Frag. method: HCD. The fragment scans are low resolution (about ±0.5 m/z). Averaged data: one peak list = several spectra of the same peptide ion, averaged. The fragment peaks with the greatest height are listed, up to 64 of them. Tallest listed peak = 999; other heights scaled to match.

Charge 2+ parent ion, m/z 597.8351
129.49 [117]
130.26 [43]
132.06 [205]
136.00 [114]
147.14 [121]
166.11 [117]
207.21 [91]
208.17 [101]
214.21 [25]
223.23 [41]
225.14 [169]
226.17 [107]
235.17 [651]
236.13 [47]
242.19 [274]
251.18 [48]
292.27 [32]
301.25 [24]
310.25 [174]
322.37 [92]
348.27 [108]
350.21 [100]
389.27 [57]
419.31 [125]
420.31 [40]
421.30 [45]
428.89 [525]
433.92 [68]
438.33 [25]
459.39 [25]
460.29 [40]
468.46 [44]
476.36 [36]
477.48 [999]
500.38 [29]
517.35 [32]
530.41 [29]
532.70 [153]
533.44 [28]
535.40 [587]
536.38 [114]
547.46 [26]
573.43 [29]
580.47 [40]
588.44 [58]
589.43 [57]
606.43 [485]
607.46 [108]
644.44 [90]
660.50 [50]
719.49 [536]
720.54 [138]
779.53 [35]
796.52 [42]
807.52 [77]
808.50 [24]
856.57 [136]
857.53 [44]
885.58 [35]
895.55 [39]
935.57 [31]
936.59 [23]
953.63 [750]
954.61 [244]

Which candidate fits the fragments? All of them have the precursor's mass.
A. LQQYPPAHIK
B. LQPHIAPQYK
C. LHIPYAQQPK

LQPHIAPQYK, choice B.

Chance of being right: 0.99
Annotated peaks:
m/z 147.14: y(1)
m/z 214.21: a(2)
m/z 225.14: b(2)-NH3
m/z 242.19: b(2)
m/z 292.27: y(2)-H2O
m/z 310.25: y(2)
m/z 421.30: y(3)-NH3
m/z 428.89: y(7)^2
m/z 438.33: y(3)
m/z 459.39: b(4)-NH3
m/z 476.36: b(4)
m/z 477.48: y(8)^2
m/z 517.35: y(4)-H2O
m/z 535.40: y(4)
m/z 536.38: y(4) M+1
m/z 588.44: y(5)-H2O
m/z 606.43: y(5)
m/z 607.46: y(5) M+1
m/z 660.50: b(6)
m/z 719.49: y(6)
m/z 720.54: y(6) M+1
m/z 856.57: y(7)
m/z 857.53: y(7) M+1
m/z 885.58: b(8)
m/z 935.57: y(8)-H2O
m/z 953.63: y(8)
m/z 954.61: y(8) M+1